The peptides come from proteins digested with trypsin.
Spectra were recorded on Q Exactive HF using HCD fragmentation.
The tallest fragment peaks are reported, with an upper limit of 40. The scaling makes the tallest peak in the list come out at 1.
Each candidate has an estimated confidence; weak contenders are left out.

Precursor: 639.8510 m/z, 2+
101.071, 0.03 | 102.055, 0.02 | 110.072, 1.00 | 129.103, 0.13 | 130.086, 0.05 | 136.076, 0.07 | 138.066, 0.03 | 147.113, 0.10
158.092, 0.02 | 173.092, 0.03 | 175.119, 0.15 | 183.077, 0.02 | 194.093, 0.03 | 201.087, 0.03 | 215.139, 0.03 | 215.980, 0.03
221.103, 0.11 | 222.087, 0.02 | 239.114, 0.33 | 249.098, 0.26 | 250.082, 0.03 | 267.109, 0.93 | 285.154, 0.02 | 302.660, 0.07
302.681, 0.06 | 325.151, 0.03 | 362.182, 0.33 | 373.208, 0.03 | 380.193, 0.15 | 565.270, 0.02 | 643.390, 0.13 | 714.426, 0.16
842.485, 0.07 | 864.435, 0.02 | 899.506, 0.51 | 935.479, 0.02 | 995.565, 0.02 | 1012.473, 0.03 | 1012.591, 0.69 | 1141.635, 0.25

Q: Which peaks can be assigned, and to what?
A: 101.071 -> Imm-Q | 102.055 -> Imm-E | 110.072 -> Imm-H | 158.092 -> y1-NH3 | 175.119 -> y1 | 239.114 -> a2 | 249.098 -> b2-H2O | 267.109 -> b2 | 285.154 -> internal AVN | 362.182 -> b3-H2O | 380.193 -> b3 | 565.270 -> b5 | 643.390 -> y6 | 714.426 -> y7 | 842.485 -> y8 | 899.506 -> y9 | 995.565 -> y10-NH3 | 1012.591 -> y10 | 1141.635 -> y11

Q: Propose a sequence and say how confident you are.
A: HEIGQAAVNALR
Probability: 99%
Other possibilities: n/a

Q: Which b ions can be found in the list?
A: b2, b3 and b5.

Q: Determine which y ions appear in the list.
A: y1, y6, y7, y8, y9, y10 and y11.

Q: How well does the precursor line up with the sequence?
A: From the calculated m/z, 639.8493, an error of +2.7 ppm follows.

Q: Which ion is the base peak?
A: Peak m/z 110.072 -> Imm-H: the immonium ion of histidine.